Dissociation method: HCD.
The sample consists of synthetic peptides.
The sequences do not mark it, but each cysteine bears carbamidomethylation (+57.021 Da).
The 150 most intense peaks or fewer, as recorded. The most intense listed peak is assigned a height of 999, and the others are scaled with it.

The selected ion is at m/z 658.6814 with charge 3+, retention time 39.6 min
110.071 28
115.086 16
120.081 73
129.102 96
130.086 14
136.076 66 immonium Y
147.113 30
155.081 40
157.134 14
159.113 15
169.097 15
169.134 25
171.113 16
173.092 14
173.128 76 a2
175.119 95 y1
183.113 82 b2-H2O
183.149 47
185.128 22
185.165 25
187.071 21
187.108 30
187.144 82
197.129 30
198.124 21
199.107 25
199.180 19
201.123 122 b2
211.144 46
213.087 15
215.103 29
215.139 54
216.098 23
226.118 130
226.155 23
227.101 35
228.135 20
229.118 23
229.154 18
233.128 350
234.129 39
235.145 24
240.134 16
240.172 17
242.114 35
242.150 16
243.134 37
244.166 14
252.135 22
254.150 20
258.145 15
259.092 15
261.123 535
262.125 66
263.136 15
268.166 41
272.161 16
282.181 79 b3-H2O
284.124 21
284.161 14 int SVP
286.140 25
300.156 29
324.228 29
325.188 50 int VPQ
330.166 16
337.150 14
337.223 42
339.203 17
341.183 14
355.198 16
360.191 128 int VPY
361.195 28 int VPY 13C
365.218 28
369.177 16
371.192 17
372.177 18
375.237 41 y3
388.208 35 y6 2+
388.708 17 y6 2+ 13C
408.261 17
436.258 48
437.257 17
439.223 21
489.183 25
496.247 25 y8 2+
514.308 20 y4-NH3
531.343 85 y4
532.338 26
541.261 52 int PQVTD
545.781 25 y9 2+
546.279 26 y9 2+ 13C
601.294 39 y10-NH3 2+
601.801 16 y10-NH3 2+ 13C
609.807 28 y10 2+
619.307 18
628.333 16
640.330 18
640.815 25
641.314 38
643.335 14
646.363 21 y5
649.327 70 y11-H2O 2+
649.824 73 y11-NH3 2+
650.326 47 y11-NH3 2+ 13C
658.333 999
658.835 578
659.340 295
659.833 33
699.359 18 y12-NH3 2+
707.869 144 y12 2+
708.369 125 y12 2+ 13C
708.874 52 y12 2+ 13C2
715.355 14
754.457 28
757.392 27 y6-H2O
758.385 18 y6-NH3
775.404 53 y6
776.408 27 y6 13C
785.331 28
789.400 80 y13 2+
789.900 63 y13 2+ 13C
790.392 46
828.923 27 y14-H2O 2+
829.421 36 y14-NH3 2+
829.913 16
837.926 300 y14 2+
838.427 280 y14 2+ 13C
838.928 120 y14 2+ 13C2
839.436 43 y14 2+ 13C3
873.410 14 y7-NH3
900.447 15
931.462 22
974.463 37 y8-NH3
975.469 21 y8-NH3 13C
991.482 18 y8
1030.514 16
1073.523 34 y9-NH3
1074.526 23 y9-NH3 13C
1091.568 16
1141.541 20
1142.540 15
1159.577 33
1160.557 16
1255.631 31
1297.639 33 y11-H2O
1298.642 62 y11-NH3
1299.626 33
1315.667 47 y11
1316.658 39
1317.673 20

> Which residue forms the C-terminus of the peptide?
Arginine (R)

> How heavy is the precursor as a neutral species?
The neutral mass is 1973.022 Da, from (m/z − 1.00728) × 3.

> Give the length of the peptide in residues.
The peptide has 17 residues.

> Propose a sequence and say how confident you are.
{"LSVPYVPQVTDEDRLSR": "99%"}

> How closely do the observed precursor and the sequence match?
The error is +0.3 ppm, given a calculated m/z of 658.6812.

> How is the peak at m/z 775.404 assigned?
m/z 775.404 is due to y6, that is, the last 6 residues (EDRLSR), charge 1+.

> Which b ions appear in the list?
b2.

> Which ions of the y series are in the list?
y1, y3, y4, y5, y6, y8, y9, y10, y11, y12, y13 and y14.